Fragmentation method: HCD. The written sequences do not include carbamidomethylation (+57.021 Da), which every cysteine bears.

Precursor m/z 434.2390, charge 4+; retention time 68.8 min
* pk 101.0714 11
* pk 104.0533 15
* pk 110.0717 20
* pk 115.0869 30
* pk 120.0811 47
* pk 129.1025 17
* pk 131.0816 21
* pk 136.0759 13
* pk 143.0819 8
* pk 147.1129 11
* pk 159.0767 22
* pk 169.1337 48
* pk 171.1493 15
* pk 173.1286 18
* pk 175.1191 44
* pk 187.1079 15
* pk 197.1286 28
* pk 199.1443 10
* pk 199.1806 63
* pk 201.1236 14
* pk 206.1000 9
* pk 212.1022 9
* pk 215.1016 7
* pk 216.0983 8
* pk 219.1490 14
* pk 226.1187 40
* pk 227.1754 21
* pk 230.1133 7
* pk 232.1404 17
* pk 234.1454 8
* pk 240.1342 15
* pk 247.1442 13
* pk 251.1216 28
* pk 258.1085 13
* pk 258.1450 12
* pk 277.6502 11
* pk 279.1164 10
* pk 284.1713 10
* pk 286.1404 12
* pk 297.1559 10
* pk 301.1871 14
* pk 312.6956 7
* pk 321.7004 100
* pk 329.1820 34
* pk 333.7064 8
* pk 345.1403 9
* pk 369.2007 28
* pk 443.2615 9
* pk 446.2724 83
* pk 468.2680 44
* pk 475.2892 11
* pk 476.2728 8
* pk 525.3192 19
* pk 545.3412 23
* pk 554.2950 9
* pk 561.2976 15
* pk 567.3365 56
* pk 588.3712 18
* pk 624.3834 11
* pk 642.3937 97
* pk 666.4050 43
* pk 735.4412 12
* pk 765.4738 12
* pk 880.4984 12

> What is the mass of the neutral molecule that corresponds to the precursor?
The m/z less the proton mass (1.00728), all multiplied by 4, is 1732.927 Da.

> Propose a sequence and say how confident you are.
LSGAPQASAADVVVVHGR
Reliability: secure, 99%

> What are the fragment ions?
101.0714 → imm Q
110.0717 → imm H
173.1286 → a2
175.1191 → y1
201.1236 → b2
212.1022 → int(ASA-H2O)
216.0983 → int(SGA)
226.1187 → int(GAP)
230.1133 → int(ASA)
232.1404 → y2
240.1342 → b3-H2O
258.1085 → int(AAD)
258.1450 → b3
284.1713 → y5++
286.1404 → int(ADV)
297.1559 → int(APQ)
301.1871 → a4
329.1820 → b4
333.7064 → y6++
345.1403 → int(SAAD)
369.2007 → y3
468.2680 → y4
476.2728 → y9++
554.2950 → b6
567.3365 → y5
666.4050 → y6
765.4738 → y7
880.4984 → y8